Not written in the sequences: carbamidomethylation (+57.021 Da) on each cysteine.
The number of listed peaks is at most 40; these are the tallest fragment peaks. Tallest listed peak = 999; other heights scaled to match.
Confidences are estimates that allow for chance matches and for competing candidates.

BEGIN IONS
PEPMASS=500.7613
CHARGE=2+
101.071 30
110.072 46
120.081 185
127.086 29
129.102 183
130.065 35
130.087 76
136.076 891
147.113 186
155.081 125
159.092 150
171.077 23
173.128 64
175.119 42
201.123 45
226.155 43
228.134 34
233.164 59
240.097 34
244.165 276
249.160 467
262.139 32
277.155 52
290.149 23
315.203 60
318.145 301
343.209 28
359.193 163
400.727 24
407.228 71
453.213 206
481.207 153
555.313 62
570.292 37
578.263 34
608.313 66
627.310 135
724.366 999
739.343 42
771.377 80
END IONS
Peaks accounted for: 147.113 [y1] | 244.165 [y2] | 407.228 [y3] | 570.292 [y4] | 627.310 [y5] | 724.366 [y6] | 277.155 [b2] | 129.102 [y1-H2O] | 130.087 [y1-NH3] | 226.155 [y2-H2O] | 739.343 [b6-H2O] | 249.160 [a2] | 127.086 [int. PG-CO] | 155.081 [int. PG] | 318.145 [int. YPG] | 481.207 [int. YPGY] | 578.263 [int. PGYYP] | 136.076 [imm. Y]
Top candidate: LYPGYYPK (99%)
Mods: none | Error: +1.5 ppm | Protein: procollagen-lysine 5-dioxygenase (plod3, A3KNH4) | Taxon: Danio rerio

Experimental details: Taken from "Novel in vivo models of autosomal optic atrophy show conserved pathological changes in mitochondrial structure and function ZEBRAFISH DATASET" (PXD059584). Sample source (organism): Danio rerio. Sample details: material: larval heads. The protease used was trypsin. Spectra were acquired on Q Exactive. Where isotope peaks gave a fragment's charge, it was converted to its singly charged m/z.